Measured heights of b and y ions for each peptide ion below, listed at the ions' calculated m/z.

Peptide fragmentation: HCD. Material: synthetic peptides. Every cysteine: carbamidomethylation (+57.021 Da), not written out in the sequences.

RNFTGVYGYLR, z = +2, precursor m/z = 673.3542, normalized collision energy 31
- 175.119:100 = y1
- 1189.600:63 = y10
- 895.442:54 = b8
- 1058.505:52 = b9
- 1171.589:44 = b10
- 675.357:40 = b6
- 1075.557:29 = y9
- 928.489:24 = y8
- 827.441:22 = y7
- 838.421:20 = b7
- 671.351:18 = y5
- 448.225:14 = b8 2+
- 271.151:9 = b2
- 418.220:7 = b3
- 508.288:7 = y4

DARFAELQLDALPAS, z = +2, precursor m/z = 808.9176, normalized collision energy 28
- 274.140:100 = y3
- 1343.695:70 = b12
- 1230.611:22 = b11
- 580.291:19 = b10 2+
- 615.809:12 = b11 2+
- 466.235:11 = b8 2+
- 931.463:9 = b8
- 522.777:7 = b9 2+
- 690.321:7 = b6
- 803.405:7 = b7
- 1159.574:7 = b10
- 387.224:6 = y4
- 561.278:3 = b5
- 1044.547:3 = b9
- 177.087:2 = y2
- 402.206:2 = b7 2+
- 672.351:2 = b12 2+
- 343.172:1 = b3
- 720.878:1 = b13 2+

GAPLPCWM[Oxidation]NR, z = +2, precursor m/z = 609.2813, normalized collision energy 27
- 879.360:100 = y6
- 440.184:80 = y6 2+
- 545.252:60 = y8 2+
- 226.119:27 = b3
- 339.203:10 = b4
- 992.444:5 = y7
- 782.307:4 = y5
- 1089.497:4 = y8
- 496.726:3 = y7 2+
- 622.277:3 = y4
- 580.771:2 = y9 2+

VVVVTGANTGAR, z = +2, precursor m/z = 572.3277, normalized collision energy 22
- 747.374:100 = y8
- 199.144:69 = b2
- 945.511:63 = y10
- 646.327:61 = y7
- 298.213:60 = b3
- 846.443:59 = y9
- 473.259:35 = y10 2+
- 397.281:25 = b4
- 498.329:16 = b5
- 589.305:11 = y6
- 374.191:8 = y8 2+
- 423.725:6 = y9 2+
- 518.268:6 = y5
- 522.793:3 = y11 2+
- 626.387:3 = b7
- 303.178:2 = y3
- 404.225:2 = y4
- 555.350:2 = b6
- 175.119:1 = y1
- 841.478:1 = b9
- 1044.580:1 = y11

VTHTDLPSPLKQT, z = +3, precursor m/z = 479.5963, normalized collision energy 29
- 667.341:100 = b6
- 586.356:86 = y5
- 293.682:71 = y5 2+
- 554.257:50 = b5
- 376.219:27 = y3
- 382.701:26 = b7 2+
- 385.724:25 = y7 2+
- 673.388:21 = y6
- 120.066:14 = y1
- 489.303:12 = y4
- 248.124:9 = y2
- 338.182:9 = b3
- 277.632:8 = b5 2+
- 201.123:7 = b2
- 426.217:7 = b8 2+
- 439.230:7 = b4
- 770.441:6 = y7
- 334.174:5 = b6 2+
- 851.426:5 = b8
- 669.357:3 = y12 2+
- 659.362:2 = b12 2+
- 1061.563:1 = b10